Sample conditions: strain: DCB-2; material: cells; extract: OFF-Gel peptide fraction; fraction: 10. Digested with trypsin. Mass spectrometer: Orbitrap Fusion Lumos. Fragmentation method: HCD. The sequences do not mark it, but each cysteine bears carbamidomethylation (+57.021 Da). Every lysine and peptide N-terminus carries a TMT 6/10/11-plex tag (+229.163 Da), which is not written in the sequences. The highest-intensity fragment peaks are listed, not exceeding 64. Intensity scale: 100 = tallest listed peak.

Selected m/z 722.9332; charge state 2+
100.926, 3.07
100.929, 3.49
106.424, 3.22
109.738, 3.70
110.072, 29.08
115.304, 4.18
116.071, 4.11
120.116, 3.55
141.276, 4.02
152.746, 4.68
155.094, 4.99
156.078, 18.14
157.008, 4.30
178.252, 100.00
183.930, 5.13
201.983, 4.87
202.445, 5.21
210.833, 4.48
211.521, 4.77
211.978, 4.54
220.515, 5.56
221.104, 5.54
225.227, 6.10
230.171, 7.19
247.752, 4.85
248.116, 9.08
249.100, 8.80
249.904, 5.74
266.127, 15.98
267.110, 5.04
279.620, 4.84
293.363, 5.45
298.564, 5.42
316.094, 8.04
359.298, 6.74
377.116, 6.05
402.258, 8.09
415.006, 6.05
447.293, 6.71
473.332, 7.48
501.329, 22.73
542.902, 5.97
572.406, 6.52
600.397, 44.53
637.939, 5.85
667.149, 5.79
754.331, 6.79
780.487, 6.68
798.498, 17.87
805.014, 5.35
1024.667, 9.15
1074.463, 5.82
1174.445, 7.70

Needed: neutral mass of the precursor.
Subtract 1.00728 from the m/z and multiply the result by 2: 1443.852 Da.

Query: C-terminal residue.
Histidine [H].

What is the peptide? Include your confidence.
ATVVPTIIHQH, very strong

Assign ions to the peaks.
{"immonium H": 110.072, "y1": 156.078, "whole tag": 230.171, "y2-H2O": 266.127, "y2-NH3": 267.110, "b2": 402.258, "a3": 473.332, "b3": 501.329, "b4": 600.397, "b6-H2O": 780.487, "b6": 798.498, "b8": 1024.667}

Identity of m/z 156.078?
m/z 156.078 is y1: the last residue (H), charge 1+.

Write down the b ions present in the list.
b2, b3, b4, b6 and b8.